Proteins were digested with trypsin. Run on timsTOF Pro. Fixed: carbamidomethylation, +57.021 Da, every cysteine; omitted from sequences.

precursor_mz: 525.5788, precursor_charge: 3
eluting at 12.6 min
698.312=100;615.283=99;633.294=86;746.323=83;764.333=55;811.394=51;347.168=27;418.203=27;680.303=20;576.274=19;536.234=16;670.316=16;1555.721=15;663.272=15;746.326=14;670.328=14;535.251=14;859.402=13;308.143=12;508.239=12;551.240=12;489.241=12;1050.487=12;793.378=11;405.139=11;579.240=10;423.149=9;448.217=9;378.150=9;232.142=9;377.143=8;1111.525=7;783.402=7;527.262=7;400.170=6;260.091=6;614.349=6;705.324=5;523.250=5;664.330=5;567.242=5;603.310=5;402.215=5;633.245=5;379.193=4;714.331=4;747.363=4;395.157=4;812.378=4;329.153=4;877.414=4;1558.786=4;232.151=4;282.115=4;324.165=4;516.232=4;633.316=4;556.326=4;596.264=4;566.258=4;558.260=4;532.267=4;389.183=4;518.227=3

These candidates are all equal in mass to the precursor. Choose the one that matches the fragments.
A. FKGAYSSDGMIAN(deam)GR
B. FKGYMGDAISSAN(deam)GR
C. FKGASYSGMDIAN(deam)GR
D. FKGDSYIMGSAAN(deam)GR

FKGDSYIMGSAAN(deam)GR, listed as D. How many b and y ions match? 4 for A, 5 for B, 5 for C and 13 for D.

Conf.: secure, 98%
Assignments: {"y2": 232.142, "y3": 347.168, "y4": 418.203, "y5": 489.241, "y6": 576.274, "y7": 633.294, "y8": 764.333, "y9": 877.414, "y14++": 714.331, "b4": 448.217, "b5": 535.251, "b6": 698.312, "b7": 811.394, "y6-H2O": 558.260, "y7-H2O": 615.283, "y7-H2O++": 308.143, "y8-H2O": 746.326, "y9-H2O": 859.402, "y14-H2O++": 705.324, "b5-NH3": 518.227, "b6-H2O": 680.303, "b7-H2O": 793.378, "a6": 670.316, "a7": 783.402, "internal-IMGS": 389.183, "internal-GDSY": 423.149}